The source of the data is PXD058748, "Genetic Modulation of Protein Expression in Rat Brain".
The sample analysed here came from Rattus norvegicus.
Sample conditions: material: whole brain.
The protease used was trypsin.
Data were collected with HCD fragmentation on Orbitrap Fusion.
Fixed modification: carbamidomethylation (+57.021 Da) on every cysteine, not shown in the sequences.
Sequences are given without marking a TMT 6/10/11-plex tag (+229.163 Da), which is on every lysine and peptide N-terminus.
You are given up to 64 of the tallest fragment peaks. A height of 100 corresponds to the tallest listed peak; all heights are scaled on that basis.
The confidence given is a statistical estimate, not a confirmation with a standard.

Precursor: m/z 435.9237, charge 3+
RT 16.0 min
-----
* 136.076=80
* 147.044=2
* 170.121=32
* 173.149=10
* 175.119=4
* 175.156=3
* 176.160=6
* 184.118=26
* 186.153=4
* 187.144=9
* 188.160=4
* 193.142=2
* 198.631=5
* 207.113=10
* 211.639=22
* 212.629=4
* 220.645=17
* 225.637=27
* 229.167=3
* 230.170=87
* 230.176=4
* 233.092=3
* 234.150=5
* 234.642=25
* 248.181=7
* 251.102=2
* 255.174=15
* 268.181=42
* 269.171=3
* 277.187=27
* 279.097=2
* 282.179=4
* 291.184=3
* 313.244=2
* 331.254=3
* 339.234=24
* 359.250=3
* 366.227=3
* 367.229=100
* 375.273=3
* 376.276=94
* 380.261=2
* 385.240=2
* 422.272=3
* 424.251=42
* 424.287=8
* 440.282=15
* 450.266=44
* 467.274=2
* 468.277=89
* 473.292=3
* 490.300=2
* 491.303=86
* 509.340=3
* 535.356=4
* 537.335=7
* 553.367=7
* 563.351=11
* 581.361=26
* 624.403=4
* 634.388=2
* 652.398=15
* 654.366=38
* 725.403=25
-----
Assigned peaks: {"y1 +K": 376.28, "y2 +D": 491.30, "y3 +Y": 654.37, "y4 +A": 725.40, "b1 +H": 367.23, "b1 2+": 184.12, "b2 +T": 468.28, "b2 2+": 234.64, "b3 +L": 581.36, "b3 2+": 291.18, "b4 +A": 652.40, "y1-NH3": 359.25, "y2-H2O": 473.29, "b2-H2O": 450.27, "b2-H2O 2+": 225.64, "b3-H2O": 563.35, "b3-H2O 2+": 282.18, "b4-H2O": 634.39, "a1": 339.23, "a2": 440.28, "a3": 553.37, "a4": 624.40, "internal YD-CO": 251.10, "internal YD": 279.10, "Y immonium": 136.08, "cleaved tag": 230.17}
Putative peptide: HTLAYDK (prob. 99%)
Elemental formula: C54[13C]8H98N12[15N]2O16
Calculated mass: 1304.7494 Da
Error: -0.1 ppm
Share of listed intensity explained: 72%
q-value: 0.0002
Precursor neutral mass: 1304.749 Da
Order taken from the database: none